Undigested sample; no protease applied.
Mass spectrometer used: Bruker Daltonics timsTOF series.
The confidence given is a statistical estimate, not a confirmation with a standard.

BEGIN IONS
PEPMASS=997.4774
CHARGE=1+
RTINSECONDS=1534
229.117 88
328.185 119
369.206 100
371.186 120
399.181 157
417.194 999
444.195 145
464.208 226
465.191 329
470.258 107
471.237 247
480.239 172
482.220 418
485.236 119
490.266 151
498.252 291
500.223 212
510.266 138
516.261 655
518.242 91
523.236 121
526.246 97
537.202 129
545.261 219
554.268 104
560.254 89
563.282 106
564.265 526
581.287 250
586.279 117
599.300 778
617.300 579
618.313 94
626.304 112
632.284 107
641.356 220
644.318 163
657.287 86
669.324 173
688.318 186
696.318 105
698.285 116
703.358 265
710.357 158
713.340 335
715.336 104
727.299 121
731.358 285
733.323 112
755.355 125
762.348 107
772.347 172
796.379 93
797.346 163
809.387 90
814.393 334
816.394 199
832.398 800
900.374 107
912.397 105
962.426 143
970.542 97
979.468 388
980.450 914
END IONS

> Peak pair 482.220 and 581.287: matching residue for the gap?
The two peaks differ by 99.067; this matches valine (V), residue mass 99.068.

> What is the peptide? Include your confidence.
STVEVTNTF (secure)

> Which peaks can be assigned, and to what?
m/z 417.194: b4
m/z 980.450: prec-NH3
m/z 832.398: b8
m/z 599.300: b6-H2O
m/z 516.261: b5
m/z 564.265: y5-NH3
m/z 482.220: y4
m/z 979.468: prec-H2O
m/z 713.340: b7-H2O
m/z 814.393: b8-H2O
m/z 465.191: y4-NH3
m/z 498.252: b5-H2O
m/z 731.358: b7
m/z 703.358: a7
m/z 581.287: y5
m/z 464.208: y4-H2O
m/z 399.181: b4-H2O
m/z 328.185: internal VEV
m/z 563.282: y5-H2O
m/z 229.117: internal VE

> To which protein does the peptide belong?
PHD finger protein 20 (PHF20, Q9BVI0), residues 424 to 432.

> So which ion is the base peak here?
The ion at m/z 417.194 is b4, corresponding to the first 4 residues (STVE), charge 1+.